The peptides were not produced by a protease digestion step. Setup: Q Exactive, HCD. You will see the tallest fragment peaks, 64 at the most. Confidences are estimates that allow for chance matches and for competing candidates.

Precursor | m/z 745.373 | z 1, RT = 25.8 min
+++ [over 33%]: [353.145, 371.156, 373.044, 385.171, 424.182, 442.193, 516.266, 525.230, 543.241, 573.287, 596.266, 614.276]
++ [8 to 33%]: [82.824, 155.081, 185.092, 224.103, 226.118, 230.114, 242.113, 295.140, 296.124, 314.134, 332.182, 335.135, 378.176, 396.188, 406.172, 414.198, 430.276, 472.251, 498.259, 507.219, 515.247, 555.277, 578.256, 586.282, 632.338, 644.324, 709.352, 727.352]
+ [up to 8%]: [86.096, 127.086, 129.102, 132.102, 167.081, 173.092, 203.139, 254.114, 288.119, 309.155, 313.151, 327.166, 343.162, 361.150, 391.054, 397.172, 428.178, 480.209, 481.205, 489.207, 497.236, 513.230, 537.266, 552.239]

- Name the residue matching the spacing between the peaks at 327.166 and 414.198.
  The step is 87.032; serine (S) has residue mass 87.032 and matches it.

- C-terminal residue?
  L/I (leucine or isoleucine).

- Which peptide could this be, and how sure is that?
  TAGPSEAL
Probability: 99%
Other candidates: none

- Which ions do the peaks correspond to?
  {"y1 +L": 132.10, "y2 +A": 203.14, "y3 +E": 332.18, "y5 +PS": 516.27, "y6 +G": 573.29, "y7 +A": 644.32, "b2 +TA": 173.09, "b3 +G": 230.11, "b4 +P": 327.17, "b5 +S": 414.20, "b6 +E": 543.24, "b7 +A": 614.28, "y5-H2O": 498.26, "y6-H2O": 555.28, "b4-H2O": 309.16, "b5-H2O": 396.19, "b6-H2O": 525.23, "b7-H2O": 596.27, "a6": 515.25, "a7": 586.28, "internal GP-CO": 127.09, "internal GP": 155.08, "internal PS-H2O": 167.08, "internal PS": 185.09, "internal GPS-H2O": 224.10, "internal AGP": 226.12, "internal GPS": 242.11, "internal SEA": 288.12, "internal PSE-H2O": 296.12, "internal AGPS": 313.15, "internal PSE": 314.13, "internal GPSE": 371.16, "internal PSEA": 385.17, "imm. L/I": 86.10}